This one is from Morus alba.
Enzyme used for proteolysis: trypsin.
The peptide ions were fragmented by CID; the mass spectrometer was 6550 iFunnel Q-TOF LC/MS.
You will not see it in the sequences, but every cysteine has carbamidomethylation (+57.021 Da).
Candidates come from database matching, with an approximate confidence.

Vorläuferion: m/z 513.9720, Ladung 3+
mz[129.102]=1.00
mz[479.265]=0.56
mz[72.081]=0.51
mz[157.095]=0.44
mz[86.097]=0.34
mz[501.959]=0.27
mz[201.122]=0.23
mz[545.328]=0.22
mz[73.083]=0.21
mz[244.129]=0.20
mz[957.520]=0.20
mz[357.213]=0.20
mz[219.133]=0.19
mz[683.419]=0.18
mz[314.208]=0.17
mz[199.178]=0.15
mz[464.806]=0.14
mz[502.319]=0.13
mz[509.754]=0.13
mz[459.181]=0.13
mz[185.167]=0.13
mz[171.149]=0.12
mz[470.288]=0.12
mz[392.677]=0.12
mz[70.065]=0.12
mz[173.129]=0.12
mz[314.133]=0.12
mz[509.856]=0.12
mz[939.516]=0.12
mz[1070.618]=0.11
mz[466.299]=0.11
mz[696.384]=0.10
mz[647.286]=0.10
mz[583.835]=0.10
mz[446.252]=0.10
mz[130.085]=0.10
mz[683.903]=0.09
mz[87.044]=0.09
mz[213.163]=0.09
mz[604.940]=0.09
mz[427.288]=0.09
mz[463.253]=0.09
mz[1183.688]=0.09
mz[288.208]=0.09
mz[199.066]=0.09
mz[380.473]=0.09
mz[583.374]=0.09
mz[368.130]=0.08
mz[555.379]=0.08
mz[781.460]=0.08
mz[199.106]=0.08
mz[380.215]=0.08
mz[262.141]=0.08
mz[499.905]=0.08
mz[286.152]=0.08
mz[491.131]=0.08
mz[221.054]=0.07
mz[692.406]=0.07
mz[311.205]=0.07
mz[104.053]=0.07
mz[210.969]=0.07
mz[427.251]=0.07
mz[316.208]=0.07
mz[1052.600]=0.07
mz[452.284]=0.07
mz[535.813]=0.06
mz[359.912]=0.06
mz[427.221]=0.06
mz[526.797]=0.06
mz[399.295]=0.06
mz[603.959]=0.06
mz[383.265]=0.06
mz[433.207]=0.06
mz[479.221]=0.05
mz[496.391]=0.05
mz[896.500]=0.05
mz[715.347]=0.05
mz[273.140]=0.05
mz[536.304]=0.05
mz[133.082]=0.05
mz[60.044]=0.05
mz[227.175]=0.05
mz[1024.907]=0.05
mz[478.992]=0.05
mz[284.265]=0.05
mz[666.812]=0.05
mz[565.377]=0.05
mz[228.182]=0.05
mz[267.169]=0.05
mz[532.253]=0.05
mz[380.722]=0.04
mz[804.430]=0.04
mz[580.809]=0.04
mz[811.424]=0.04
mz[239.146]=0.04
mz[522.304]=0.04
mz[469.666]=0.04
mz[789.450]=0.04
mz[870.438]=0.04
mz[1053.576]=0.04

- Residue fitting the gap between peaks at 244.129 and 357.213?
  The residue matching the gap of 113.084 is leucine or isoleucine (L/I), residue mass 113.084.

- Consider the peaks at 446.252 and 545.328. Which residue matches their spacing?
  They sit 99.076 apart, and that matches valine (V) (residue mass 99.068).

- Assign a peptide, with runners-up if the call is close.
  {"GVSILLPTDVVIADK": "very high"}

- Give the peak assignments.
  y(2)+ (262.141), y(4)+ (446.252), y(5)+ (545.328), y(7)++ (380.215), y(9)+ (957.520), y(9)++ (479.265), y(10)+ (1070.618), y(10)++ (535.813), y(11)+ (1183.688), y(13)++ (692.406), b(2)+ (157.095), b(3)+ (244.129), b(4)+ (357.213), b(6)+ (583.374), b(9)+ (896.500), y(1)-NH3+ (130.085), y(9)-H2O+ (939.516), y(10)-H2O+ (1052.600), y(10)-NH3+ (1053.576), y(10)-H2O++ (526.797), y(11)-NH3++ (583.835), y(13)-NH3++ (683.903), b(5)-H2O+ (452.284), b(6)-H2O+ (565.377), a(2)+ (129.102), int(SI-CO) (173.129), int(PT) (199.106), int(IL-CO) (199.178), int(SI) (201.122), int(IL) (227.175), int(PTD) (314.133), int(SIL) (314.208), int(VVIA) (383.265), int(LPTD) (427.221), int(DVVI) (427.251), int(SILL) (427.288), immonium S (60.044), immonium P (70.065), immonium V (72.081), immonium L/I (86.097)

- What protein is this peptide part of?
  Phosphoglycerate kinase (L484_003013, W9QWX1, Morus notabilis), residues 262 to 276.